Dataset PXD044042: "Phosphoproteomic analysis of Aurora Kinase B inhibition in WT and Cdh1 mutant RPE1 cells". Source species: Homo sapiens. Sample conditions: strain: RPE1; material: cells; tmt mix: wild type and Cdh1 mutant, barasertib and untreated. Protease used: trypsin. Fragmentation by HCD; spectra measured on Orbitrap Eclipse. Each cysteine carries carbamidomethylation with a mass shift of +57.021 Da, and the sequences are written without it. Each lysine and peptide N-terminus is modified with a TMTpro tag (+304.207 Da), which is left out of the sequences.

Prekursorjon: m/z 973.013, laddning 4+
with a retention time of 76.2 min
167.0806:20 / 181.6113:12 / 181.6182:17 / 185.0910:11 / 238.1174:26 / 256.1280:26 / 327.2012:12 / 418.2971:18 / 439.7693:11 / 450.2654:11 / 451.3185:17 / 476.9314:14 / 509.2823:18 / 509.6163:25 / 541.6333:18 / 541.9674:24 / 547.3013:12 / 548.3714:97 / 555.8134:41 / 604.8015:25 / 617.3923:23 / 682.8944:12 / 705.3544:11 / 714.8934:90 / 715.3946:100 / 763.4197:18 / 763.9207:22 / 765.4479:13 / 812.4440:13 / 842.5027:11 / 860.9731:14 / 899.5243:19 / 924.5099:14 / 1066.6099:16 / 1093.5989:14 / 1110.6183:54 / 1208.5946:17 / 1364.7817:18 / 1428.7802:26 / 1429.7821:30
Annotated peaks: 451.3185 = y(1) | 548.3714 = y(2) | 1208.5946 = y(8) | 604.8015 = y(8) 2+ | 418.2971 = b(1) | 765.4479 = b(4) | 1066.6099 = b(7) | 1428.7802 = b(10) | 714.8934 = b(10) 2+ | 763.4197 = b(11) 2+ | 617.3923 = y(3)-H3PO4 | 842.5027 = y(5)-H3PO4 | 899.5243 = y(6)-H3PO4 | 450.2654 = y(6)-H3PO4 2+ | 1110.6183 = y(8)-H3PO4 | 555.8134 = y(8)-H3PO4 2+ | 1364.7817 = b(10)-CH4SO | 167.0806 = internal-SP-H2O | 185.0910 = internal-SP | 238.1174 = internal-PAS-H2O | 256.1280 = internal-PAS | 715.3946 = b(10) 2+ 13C | 763.9207 = b(11) 2+ 13C | 1429.7821 = b(10) 13C
Best hit: LM[+15.9949]SLLTSPHQPPPPPPASASPSAVPNGPQS[+79.9663]PK
Match probability: 90%
Elemental formula: C158[13C]14H277N40[15N]4O53PS; Theoretical neutral mass: 3888.0142 Da; Backbone bonds with an ion: 8 of 31; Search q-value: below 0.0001; From protein: Formin-binding protein 1 (FNBP1, Q96RU3); Protein positions: 330-361; Protein's organism: Homo sapiens; Order not shown by the fragments: M2-L4, L5-S7, P8-Q10, P12-V24, P25-S30